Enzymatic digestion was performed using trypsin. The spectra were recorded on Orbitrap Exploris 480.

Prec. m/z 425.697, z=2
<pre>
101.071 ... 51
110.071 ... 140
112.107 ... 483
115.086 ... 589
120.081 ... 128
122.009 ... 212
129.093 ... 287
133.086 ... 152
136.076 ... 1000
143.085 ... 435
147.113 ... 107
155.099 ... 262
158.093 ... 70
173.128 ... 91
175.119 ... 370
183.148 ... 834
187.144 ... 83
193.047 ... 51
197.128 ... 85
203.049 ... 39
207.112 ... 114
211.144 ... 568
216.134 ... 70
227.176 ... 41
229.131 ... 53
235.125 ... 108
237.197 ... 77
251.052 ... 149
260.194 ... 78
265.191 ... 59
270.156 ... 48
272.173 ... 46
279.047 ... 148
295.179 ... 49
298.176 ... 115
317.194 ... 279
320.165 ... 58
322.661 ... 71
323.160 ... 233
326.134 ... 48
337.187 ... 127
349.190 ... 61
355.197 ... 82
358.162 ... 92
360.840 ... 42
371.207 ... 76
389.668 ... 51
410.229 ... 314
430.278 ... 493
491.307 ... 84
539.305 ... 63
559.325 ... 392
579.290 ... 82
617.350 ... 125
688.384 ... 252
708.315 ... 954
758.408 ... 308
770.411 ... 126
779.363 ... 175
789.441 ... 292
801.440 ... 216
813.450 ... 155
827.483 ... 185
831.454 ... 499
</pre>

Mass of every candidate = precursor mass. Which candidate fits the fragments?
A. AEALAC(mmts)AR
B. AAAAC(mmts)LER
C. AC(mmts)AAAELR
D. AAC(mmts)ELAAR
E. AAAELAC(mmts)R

D, namely AAC(mmts)ELAAR. The number of matched b and y ions is 2 for A, 3 for B, 3 for C, 6 for D and 3 for E.

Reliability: secure
Fragment matches: y6 at 708.315, a2 at 115.086, y4 at 430.278, y5 at 559.325, y1 at 175.119, y3 at 317.194, y7 at 779.363, y1-17 at 158.093, y2-17 at 229.131